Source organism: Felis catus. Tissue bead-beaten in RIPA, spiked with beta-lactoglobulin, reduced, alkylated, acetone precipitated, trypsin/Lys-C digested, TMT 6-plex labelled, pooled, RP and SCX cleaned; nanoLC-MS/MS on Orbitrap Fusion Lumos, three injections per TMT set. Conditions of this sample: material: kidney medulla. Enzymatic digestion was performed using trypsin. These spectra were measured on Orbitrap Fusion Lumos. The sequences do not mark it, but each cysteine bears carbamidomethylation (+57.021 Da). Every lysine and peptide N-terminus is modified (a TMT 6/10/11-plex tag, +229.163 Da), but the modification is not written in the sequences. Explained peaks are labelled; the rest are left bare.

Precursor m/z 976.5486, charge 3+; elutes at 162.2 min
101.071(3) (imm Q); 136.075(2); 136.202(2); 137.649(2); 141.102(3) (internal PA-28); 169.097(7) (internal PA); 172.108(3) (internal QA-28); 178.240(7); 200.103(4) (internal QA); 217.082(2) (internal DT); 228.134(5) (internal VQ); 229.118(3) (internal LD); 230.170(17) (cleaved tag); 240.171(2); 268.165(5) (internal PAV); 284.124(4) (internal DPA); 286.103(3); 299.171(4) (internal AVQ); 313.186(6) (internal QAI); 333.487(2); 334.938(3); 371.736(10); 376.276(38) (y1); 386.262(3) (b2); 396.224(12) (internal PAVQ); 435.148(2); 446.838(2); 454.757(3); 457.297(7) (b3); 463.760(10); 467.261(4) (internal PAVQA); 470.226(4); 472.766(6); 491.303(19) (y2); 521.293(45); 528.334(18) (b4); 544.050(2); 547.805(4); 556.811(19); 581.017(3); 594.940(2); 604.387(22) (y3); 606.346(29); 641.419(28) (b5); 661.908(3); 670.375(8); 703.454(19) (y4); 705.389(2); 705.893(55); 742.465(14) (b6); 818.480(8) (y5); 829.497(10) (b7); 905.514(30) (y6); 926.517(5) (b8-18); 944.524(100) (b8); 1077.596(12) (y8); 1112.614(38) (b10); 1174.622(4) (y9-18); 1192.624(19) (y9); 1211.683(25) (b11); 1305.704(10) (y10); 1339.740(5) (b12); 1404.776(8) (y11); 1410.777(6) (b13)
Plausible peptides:
* GVAALTSDPAVQAIVLDTASDVLDK	99%
Modified residues: only the fixed ones; Formula: C123[13C]8H221N29[15N]2O43; Theoretical neutral mass: 2926.6269 Da; Share of listed intensity explained: 69%; Protein: Talin 1 (TLN1, A0ABI7X3Y4); Observed mass: 2926.624 Da